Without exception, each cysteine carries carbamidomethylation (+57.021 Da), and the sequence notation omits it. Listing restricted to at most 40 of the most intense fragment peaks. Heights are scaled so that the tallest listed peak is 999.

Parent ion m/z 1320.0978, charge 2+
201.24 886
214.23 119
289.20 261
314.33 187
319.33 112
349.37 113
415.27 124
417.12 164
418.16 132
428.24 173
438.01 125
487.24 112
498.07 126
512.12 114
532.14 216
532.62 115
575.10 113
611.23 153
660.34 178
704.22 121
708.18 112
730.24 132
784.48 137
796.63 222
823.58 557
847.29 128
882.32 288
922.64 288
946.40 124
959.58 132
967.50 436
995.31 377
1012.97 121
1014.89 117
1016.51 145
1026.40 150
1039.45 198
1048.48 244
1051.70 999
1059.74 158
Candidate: SLLTEADAGHTEFTDEVYQNENR
Match probability: 0.99
Mods: none
Calculated mass: 2638.1783 Da
Bonds covered: 14 of 22
Protein: Myoferlin (Myof, Q69ZN7)
Taxon: Mus musculus
What each peak is: y2 (289.20), y4 (532.14), y5 (660.34), y6 (823.58), y7 (922.64), y8 (1051.70), y11^2+ (708.18), y17^2+ (1012.97), y18^2+ (1048.48), b2 (201.24), b3 (314.33), b4 (415.27), b7 (730.24), b10 (995.31), a10 (967.50)

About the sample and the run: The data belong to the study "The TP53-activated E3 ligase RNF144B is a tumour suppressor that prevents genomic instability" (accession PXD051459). Sample origin: Mus musculus. The study asks which proteins the TP53 target E3 ubiquitin ligase RNF144B controls during suppression of transformation. Oncogene-expressing (E1A and HRas G12V) mouse embryonic fibroblasts carrying a control shRNA against Renilla luciferase or an shRNA against Rnf144b were compared by label-free steady-state proteomics in three biological replicates each. Experimental condition: material: oncogene-expressing (E1A, HRas G12V) mouse embryonic fibroblasts; genotype: Rnf144b knockdown (shRNA); medium: DMEM with 10% FBS. The enzyme used for digestion was trypsin. MS2 spectra: HCD, acquired on Orbitrap Eclipse. The fragment scans are low resolution (about ±0.5 m/z).